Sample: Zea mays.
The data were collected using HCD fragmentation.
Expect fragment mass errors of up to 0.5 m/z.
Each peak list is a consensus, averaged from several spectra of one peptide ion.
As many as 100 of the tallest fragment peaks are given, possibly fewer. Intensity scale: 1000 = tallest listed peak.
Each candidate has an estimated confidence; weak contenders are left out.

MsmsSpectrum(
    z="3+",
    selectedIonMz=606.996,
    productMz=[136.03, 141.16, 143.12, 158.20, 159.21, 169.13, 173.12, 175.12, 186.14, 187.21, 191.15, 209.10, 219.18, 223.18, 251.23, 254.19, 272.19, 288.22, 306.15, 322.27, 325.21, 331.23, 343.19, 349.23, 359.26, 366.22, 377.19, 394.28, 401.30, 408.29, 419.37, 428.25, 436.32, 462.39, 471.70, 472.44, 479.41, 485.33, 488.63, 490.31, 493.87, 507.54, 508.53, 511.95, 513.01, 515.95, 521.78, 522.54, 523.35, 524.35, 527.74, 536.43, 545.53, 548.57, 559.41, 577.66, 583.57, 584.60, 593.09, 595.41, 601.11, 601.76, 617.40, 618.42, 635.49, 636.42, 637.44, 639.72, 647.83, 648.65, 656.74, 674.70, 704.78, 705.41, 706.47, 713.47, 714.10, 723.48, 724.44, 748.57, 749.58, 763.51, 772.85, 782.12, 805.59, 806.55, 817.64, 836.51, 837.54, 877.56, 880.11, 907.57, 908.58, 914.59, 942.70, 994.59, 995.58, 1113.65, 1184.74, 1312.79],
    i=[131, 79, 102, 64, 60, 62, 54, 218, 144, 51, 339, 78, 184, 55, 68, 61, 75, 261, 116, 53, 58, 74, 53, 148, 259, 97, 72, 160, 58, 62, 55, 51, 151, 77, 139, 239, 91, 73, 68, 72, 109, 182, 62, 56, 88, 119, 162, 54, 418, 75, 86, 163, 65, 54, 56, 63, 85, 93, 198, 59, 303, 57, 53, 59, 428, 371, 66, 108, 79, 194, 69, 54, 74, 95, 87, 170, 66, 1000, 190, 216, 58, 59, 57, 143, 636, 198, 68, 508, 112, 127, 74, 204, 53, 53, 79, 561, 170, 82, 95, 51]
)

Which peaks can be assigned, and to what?
175.12,y1
288.22,y2
359.26,y3
472.44,y4
635.49,y5
748.57,y6
805.59,y7
942.70,y8
471.70,y8^2
1113.65,y10
1312.79,y12
713.47,y13^2
782.12,y14^2
521.78,y14^3
817.64,y15^2
583.57,y16^3
186.14,b2
394.28,b4
763.51,b8
877.56,b9
536.43,b11^2
674.70,b13^2
169.13,b2-NH3
490.31,b5-NH3
479.41,a5
507.54,b5 or b10^2
593.09,y11^2 or b12^2
1184.74,y11 or b12
601.11,parent-H2O^3
136.03,immonium Y
749.58,y6 isotope
806.55,y7 isotope

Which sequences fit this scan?
ANAHLQAGNHGLYLALR, confident, 99%

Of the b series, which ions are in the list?
b2, b4, b8, b9, b11 and b13.

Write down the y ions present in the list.
y1, y2, y3, y4, y5, y6, y7, y8, y10, y12, y13, y14, y15 and y16.

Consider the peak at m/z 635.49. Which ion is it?
m/z 635.49 is due to y5, that is, the last 5 residues (YLALR), charge 1+.